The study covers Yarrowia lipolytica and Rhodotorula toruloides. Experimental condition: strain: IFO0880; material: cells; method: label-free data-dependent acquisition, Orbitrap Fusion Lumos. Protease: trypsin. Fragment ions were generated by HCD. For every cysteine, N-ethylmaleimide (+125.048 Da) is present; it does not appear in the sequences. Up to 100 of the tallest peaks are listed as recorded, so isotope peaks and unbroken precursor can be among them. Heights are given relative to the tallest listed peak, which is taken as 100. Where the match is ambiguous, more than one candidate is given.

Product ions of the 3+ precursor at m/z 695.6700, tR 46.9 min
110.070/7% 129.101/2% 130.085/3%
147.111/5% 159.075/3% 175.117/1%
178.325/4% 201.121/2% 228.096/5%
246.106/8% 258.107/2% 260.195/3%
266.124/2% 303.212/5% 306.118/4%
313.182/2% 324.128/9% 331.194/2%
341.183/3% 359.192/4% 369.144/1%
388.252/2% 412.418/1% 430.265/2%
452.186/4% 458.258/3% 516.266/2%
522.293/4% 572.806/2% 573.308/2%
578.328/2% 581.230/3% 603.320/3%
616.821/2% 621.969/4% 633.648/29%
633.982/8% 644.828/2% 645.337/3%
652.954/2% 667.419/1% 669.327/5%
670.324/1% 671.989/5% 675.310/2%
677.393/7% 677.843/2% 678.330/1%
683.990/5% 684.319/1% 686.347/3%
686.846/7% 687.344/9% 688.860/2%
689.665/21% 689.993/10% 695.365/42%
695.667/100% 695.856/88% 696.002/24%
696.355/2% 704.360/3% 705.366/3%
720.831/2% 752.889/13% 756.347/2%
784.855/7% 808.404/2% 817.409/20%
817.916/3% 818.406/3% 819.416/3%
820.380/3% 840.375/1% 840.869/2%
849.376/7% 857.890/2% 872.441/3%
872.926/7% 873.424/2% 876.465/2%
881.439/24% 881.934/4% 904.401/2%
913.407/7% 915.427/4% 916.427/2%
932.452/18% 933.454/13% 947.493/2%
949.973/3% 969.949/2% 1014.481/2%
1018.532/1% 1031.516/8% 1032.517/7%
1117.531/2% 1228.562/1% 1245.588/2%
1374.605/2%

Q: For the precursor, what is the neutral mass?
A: It comes to 2083.988 Da, via (m/z − 1.00728) × 3.

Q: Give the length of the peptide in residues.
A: 18 amino acid residues.

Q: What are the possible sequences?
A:
  ADHQEGAAFDRELQEQLK | 99%

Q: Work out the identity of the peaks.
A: 110.070: imm H, 129.101: y1-H2O, 130.085: y1-NH3, 147.111: y1, 159.075: a2, 258.107: int. QE, 260.195: y2, 266.124: int. HQ, 306.118: b3-H2O, 324.128: b3, 388.252: y3, 452.186: b4, 522.293: y8²⁺, 581.230: b5, 633.648: y16³⁺, 633.982: y16³⁺ M+1, 644.828: y10-NH3²⁺, 671.989: y17³⁺, 688.860: y11²⁺, 689.665: p-H2O³⁺, 689.993: p-H2O³⁺ M+1, 695.667: p³⁺, 696.002: p³⁺ M+1, 720.831: b13²⁺, 752.889: y13²⁺, 784.855: b14²⁺, 808.404: y14-H2O²⁺, 817.409: y14²⁺, 817.916: y14²⁺ M+1, 840.375: b15-H2O²⁺, 840.869: b15-NH3²⁺, 849.376: b15²⁺, 872.441: y15-H2O²⁺, 872.926: y15-NH3²⁺, 873.424: y15-NH3²⁺ M+1, 881.439: y15²⁺, 881.934: y15²⁺ M+1, 904.401: b16-H2O²⁺, 913.407: b16²⁺, 949.973: y16²⁺, 969.949: b17²⁺